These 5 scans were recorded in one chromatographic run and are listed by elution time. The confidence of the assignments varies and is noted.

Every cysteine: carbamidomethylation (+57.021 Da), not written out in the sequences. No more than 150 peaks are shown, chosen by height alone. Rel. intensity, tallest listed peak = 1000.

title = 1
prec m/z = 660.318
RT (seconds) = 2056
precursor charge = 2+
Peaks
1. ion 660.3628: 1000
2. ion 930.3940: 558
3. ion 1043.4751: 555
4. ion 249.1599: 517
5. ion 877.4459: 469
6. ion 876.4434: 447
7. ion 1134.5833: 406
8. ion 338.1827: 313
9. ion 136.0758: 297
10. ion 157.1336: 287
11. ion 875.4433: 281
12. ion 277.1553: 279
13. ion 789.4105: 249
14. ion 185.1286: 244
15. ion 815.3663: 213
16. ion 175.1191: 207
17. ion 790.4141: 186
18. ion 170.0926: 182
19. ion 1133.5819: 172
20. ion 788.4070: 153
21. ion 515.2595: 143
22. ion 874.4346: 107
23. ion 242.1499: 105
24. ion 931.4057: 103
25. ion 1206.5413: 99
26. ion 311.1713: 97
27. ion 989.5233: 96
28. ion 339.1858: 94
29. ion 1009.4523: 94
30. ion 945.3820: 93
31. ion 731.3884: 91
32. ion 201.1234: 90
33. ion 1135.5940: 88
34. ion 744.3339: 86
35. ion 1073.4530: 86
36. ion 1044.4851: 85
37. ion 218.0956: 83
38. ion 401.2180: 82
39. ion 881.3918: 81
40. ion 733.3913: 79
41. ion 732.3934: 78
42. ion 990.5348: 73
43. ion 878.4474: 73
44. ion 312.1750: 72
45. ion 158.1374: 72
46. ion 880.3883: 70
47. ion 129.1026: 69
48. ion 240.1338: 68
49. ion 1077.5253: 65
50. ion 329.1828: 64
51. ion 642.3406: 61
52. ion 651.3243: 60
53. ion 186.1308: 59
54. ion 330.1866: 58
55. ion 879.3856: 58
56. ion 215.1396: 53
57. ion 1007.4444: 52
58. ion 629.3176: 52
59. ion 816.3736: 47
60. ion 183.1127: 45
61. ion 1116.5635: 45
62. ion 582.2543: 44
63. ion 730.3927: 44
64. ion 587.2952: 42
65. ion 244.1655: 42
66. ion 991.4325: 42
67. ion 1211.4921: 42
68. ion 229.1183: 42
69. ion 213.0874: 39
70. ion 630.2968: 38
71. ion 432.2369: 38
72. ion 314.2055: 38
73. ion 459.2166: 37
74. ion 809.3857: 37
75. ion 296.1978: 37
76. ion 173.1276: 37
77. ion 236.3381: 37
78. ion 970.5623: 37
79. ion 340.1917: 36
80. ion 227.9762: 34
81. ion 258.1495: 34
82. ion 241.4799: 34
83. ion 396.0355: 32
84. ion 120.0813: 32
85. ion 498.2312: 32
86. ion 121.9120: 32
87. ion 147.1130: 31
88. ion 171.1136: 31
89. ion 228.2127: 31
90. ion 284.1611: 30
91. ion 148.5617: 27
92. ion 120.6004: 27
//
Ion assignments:
- 175.12: y1 +R
- 401.22: y3 +PE
- 515.26: y4 +N
- 744.33: y6 +NN(deam)
- 815.37: y7 +A
- 930.39: y8 +D
- 1043.48: y9 +I
- 1206.54: y10 +Y
- 277.16: b2 +IY
- 498.23: y4-17
- 249.16: a2
- 136.08: Imm-Y
- 816.37: y7+i
- 931.41: y8+i
- 1044.49: y9+i
Interpretation: IYIDANN(deam)NPER
Est. probability: 0.90
Not ruled out: IYIDAN(deam)NNPER 0.05
Elemental formula: C56H86N16O21
Calculated mass: 1318.6153 Da

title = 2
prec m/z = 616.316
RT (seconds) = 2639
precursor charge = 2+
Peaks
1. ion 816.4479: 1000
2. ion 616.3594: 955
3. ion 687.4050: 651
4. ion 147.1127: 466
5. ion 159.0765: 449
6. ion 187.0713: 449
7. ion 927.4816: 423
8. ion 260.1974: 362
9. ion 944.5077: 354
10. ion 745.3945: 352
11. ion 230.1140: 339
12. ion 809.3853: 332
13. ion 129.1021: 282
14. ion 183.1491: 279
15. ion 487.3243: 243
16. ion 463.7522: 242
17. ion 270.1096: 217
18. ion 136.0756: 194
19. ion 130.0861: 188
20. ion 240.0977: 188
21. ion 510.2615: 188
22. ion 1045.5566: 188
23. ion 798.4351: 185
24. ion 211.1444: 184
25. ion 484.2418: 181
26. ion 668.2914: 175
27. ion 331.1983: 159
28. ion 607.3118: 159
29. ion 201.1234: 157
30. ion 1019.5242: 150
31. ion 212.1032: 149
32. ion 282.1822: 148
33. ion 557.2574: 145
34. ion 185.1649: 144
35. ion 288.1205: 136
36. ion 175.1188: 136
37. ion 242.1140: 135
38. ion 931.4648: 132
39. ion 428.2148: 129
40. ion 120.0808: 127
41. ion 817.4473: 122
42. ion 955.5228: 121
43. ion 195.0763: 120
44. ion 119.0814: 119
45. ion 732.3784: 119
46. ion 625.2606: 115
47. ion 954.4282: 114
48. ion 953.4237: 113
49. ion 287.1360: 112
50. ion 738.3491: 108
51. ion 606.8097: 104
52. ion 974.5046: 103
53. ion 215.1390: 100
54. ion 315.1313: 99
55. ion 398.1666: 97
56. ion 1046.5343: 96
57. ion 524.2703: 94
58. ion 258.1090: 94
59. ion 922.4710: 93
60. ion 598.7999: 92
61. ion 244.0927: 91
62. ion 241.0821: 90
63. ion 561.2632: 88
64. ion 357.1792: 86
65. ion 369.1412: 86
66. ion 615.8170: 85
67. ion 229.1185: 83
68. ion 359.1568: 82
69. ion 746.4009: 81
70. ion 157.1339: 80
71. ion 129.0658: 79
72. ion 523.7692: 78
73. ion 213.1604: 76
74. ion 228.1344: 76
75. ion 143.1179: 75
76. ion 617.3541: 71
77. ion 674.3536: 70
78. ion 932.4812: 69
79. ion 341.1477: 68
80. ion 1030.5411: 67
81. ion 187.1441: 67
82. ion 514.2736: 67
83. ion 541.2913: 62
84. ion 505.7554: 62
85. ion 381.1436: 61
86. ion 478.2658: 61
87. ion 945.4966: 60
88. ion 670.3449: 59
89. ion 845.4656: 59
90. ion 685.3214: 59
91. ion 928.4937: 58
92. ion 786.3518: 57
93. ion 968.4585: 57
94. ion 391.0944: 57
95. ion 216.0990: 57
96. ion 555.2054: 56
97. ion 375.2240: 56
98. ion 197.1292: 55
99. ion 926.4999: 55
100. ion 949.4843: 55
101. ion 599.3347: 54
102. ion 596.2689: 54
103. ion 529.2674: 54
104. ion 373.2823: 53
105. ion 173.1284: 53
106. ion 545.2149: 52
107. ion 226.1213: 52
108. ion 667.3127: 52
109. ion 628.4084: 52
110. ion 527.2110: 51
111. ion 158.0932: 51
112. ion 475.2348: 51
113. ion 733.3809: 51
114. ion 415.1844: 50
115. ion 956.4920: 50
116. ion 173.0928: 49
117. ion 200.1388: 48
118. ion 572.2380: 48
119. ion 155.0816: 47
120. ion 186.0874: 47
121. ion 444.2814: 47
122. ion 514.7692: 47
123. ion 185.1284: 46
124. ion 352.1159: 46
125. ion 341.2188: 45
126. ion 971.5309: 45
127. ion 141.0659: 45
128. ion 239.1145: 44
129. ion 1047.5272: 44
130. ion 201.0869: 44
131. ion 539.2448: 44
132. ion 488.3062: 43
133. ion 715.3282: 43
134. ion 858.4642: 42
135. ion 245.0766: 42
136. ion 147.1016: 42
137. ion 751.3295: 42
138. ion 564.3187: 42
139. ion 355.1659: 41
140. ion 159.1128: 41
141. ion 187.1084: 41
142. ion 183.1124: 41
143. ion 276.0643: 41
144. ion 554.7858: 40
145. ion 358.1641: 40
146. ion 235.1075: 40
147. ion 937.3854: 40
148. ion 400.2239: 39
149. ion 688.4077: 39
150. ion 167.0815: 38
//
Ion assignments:
- 147.11: y1 +K
- 260.20: y2 +I
- 373.28: y3 +L
- 487.32: y4 +N
- 687.41: y6 +AE
- 816.45: y7 +E
- 944.51: y8 +Q
- 1045.56: y9 +T
- 187.07: b2 +N(deam)A
- 288.12: b3 +T
- 129.10: y1-18
- 130.09: y1-17
- 599.33: y5-17
- 798.44: y7-18
- 926.50: y8-18
- 927.48: y8-17
- 463.75: y8-18^2
- 514.27: y9-18^2
- 270.11: b3-18
- 398.17: b4-18
- 527.21: b5-18
- 159.08: a2
- 607.31: precursor-18^2
- 155.08: internal-AT-18
- 173.09: internal-AT
- 200.14: internal-NL-28
- 201.09: internal-EA
- 212.10: internal-TQ-18
- 216.10: internal-EN-28
- 228.13: internal-NL
- 230.11: internal-TQ
- 240.10: internal-QE-18
- 244.09: internal-EN
- 258.11: internal-QE
- 315.13: internal-AEN
- 341.15: internal-TQE-18
- 341.22: internal-NLI
- 357.18: internal-ENL
- 359.16: internal-TQE
- 428.21: internal-AENL
- 688.41: y6+i
- 817.45: y7+i
Interpretation: N(deam)ATQEAENLIK
Est. probability: 0.99
Elemental formula: C51H86N14O21
Calculated mass: 1230.6092 Da

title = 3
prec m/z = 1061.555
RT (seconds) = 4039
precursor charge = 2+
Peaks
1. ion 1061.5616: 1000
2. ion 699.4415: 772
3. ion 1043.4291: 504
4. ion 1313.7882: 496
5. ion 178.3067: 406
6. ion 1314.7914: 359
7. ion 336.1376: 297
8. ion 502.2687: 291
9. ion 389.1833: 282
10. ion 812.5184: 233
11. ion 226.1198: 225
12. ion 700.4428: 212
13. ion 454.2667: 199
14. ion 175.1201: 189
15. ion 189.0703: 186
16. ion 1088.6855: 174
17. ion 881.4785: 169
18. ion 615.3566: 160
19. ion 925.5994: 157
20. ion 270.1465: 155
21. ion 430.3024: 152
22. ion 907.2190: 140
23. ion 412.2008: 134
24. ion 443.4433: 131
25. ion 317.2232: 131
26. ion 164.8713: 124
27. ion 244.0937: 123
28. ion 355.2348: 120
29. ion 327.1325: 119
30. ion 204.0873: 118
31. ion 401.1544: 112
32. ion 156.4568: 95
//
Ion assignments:
- 317.22: y3 +AVK
- 430.30: y4 +I
- 699.44: y7 +PTA
- 812.52: y8 +L
- 925.60: y9 +I
- 1088.69: y10 +Y
- 1313.79: y12 +PQ
- 189.07: b2 +MG
- 336.14: b3 +F
- 226.12: internal-PQ
- 244.09: internal-AGN(deam)
- 270.15: internal-PTA
- 355.23: internal-AIAV
- 389.18: internal-PQY
- 454.27: internal-PTAIA
- 502.27: internal-PQYI
- 700.44: y7+i
- 1314.79: y12+i
Interpretation: MGFAGN(deam)TEPQYILPTAIAVK
Est. probability: 0.60
Not ruled out: MGFAGNTEPQYILPTAIAVK at M+1 0.30

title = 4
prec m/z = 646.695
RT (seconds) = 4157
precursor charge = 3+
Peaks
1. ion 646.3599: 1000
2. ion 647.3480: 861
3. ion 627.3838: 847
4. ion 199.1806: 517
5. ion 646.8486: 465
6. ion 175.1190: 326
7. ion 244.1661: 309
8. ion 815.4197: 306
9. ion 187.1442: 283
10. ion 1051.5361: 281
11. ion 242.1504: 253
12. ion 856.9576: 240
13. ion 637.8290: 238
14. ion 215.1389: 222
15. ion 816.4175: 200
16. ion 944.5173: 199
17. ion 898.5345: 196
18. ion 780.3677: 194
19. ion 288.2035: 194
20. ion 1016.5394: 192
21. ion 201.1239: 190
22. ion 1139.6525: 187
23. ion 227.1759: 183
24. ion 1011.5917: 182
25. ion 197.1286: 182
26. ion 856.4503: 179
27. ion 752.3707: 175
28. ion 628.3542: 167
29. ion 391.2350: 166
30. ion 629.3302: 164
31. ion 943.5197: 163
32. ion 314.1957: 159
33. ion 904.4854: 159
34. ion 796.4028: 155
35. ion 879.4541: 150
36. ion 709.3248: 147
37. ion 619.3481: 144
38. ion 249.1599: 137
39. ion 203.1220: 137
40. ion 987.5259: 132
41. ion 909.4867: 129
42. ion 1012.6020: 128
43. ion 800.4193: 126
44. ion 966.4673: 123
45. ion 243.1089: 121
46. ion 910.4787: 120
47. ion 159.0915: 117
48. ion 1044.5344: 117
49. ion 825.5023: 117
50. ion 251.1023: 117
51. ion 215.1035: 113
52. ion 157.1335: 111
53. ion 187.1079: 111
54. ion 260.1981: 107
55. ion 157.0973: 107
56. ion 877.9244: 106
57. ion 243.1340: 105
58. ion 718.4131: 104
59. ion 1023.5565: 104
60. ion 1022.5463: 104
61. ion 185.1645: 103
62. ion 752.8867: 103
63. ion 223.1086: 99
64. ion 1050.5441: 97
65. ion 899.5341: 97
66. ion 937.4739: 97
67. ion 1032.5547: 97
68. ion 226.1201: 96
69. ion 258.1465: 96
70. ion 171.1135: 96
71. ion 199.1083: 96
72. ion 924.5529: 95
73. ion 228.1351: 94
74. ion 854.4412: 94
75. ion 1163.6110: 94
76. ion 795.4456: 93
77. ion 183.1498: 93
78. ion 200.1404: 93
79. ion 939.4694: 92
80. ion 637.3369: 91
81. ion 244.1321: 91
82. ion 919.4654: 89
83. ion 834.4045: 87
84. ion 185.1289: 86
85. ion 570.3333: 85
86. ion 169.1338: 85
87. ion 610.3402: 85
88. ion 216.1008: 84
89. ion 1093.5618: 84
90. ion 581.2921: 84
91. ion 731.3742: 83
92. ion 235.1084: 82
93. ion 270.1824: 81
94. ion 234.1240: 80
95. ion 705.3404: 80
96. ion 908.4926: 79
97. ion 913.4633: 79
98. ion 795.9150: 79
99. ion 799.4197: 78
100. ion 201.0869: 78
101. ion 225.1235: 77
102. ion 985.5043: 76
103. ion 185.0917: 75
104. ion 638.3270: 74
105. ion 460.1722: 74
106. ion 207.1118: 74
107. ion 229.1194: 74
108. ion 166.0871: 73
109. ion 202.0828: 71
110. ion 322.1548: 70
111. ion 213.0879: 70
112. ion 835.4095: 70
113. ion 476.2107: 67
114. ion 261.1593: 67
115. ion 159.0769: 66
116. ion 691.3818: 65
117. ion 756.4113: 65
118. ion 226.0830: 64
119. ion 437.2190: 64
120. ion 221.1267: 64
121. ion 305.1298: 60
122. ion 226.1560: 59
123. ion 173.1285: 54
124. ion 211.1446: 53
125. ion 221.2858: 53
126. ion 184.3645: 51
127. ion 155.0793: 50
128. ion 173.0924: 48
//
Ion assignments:
- 825.50: y8
- 924.55: y9 +V
- 1011.59: y10 +S
- 1139.65: y11 +Q
- 570.33: y11^2
- 691.38: y13^2 +EI
- 856.45: y16^2 +NSE
- 227.18: b2 +LI
- 799.42: b7
- 157.10: y3-18^2
- 221.13: y5-18^2
- 904.49: y17-17^2
- 795.45: b15-18^2
- 795.92: b15-17^2
- 199.18: a2
- 856.96: y16^2+i
- 1012.60: y10+i
Interpretation: LINSEEIQSVIRPAGPSK
Est. probability: 0.50
Not ruled out: none of these 0.50

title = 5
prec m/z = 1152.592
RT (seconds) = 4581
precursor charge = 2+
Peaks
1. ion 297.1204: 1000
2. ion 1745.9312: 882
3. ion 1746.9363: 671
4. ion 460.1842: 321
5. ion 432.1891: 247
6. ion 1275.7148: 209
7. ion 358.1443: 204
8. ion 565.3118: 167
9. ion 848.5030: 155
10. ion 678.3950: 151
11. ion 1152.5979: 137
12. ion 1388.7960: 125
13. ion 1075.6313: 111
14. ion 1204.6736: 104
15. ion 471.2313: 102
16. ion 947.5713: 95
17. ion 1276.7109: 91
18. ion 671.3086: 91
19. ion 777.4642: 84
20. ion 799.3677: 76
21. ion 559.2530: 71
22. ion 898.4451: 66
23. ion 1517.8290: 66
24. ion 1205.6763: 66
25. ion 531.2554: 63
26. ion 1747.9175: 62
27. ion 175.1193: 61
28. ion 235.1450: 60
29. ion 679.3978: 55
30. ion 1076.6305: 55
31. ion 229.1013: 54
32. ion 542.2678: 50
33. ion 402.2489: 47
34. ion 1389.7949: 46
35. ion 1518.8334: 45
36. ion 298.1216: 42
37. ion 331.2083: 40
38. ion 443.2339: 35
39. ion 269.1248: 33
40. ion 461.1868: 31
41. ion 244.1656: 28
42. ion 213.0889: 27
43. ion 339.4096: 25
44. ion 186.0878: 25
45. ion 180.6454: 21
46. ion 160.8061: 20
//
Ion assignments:
- 175.12: y1 +R
- 331.21: y3 +GV
- 402.25: y4 +A
- 565.31: y5 +Y
- 678.40: y6 +I
- 777.46: y7 +V
- 848.50: y8 +A
- 947.57: y9 +V
- 1075.63: y10 +Q
- 1204.67: y11 +E
- 1275.71: y12 +A
- 1388.80: y13 +I
- 1517.83: y14 +E
- 1745.93: y16 +PM
- 186.09: b2 +QG
- 297.12: b3 +Q(-nh3)
- 460.18: b4 +Y
- 559.25: b5 +V
- 269.12: a3
- 432.19: a4
- 531.26: a5
- 1152.60: precursor^2
- 229.10: internal-PM
- 358.14: internal-PME
- 471.23: internal-PMEI
- 542.27: internal-PMEIA
- 671.31: internal-PMEIAE
- 298.12: b3+i
- 461.19: b4+i
- 679.40: y6+i
- 1076.63: y10+i
- 1205.68: y11+i
- 1276.71: y12+i
- 1389.79: y13+i
- 1518.83: y14+i
- 1746.94: y16+i
Interpretation: QGQ(-nh3)YVPMEIAEQVAVIYAGVR
Est. probability: 0.60
Not ruled out: Q(-nh3)GQYVPMEIAEQVAVIYAGVR 0.10; none of these 0.30

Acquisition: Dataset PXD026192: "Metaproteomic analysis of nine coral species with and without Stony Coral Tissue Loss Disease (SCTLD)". The sample: organism: Diploria labyrinthiformis; material: coral nubbin (tissue with skeleton). Proteins were proteolysed with trypsin. Acquisition instrument: Orbitrap Fusion Lumos.